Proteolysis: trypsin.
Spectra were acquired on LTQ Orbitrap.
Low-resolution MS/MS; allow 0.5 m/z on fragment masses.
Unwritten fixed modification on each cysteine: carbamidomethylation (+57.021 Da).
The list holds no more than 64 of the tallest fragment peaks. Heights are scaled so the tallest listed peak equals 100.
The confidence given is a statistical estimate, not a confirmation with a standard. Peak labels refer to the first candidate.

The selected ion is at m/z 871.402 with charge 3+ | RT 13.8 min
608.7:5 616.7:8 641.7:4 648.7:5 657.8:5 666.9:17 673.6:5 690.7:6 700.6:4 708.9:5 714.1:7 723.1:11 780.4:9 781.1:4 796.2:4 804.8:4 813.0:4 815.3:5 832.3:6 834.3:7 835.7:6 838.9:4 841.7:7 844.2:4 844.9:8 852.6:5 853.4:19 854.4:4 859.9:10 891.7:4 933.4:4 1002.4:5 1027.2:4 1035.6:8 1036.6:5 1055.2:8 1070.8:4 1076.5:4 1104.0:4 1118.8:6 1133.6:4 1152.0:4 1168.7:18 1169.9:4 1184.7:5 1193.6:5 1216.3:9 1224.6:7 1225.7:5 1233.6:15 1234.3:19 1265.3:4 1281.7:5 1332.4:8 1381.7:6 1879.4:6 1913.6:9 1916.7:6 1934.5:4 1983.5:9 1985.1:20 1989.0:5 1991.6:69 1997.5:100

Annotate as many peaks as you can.
616.7: b10^2+ or y16-H2O^3+ | 690.7: y12^2+ | 723.1: b12^2+ | 834.3: a7 | 844.2: b7-H2O | 933.4: y16^2+ | 1055.2: y18^2+ | 1076.5: b18^2+ | 1133.6: b9 | 1168.7: y10 | 1233.6: b21^2+ or y21^2+ | 1281.7: y11

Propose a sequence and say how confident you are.
M(ox)NLEENDRDVVINYSNDNTNVK 99%

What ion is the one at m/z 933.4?
The peak at m/z 933.4 is y16^2+: the last 16 residues (DRDVVINYSNDNTNVK), charge 2+.